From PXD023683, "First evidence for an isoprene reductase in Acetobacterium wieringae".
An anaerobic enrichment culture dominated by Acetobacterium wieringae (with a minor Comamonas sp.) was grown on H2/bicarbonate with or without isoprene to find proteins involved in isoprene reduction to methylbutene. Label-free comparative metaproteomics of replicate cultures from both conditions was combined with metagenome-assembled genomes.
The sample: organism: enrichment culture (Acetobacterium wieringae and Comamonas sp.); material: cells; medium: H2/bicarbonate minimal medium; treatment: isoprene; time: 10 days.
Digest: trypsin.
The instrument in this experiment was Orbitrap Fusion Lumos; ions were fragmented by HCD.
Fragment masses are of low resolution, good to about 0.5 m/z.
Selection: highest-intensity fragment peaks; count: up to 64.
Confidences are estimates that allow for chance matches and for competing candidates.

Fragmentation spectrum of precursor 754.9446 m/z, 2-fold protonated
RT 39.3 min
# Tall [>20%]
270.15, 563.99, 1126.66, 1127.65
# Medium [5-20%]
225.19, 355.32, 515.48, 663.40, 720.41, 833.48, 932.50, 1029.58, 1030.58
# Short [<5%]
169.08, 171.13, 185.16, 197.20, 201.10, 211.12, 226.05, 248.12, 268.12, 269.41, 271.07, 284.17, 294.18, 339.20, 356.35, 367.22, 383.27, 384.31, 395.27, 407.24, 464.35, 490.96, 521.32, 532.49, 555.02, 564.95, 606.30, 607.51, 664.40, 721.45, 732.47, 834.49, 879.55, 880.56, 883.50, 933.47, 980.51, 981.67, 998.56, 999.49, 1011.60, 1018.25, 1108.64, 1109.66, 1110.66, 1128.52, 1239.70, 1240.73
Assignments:
y3 +FTK 395.27
y5 +PN 606.30
y6 +G 663.40
y7 +G 720.41
y8 +L 833.48
y9 +V 932.50
y10 +P 1029.58
y10++ 515.48
y11 +P 1126.66
y11++ 563.99
b2 +LG 171.13
b3 +V 270.15
b4 +I 383.27
y11-H2O 1108.64
y11-H2O++ 555.02
a4 355.32
y6 isotope 664.40
y7 isotope 721.45
y8 isotope 834.49
y9 isotope 933.47
y10 isotope 1030.58
y11 isotope 1127.65
Leading candidate: LGVIPPVLGGPNFTK
ID confidence: very strong
PTMs: none | Mass error: -1.1 ppm | Bond coverage: 10 of 14 | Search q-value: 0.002 | Measured neutral mass: 1507.875 Da | Cleavage: one end was not made by the enzyme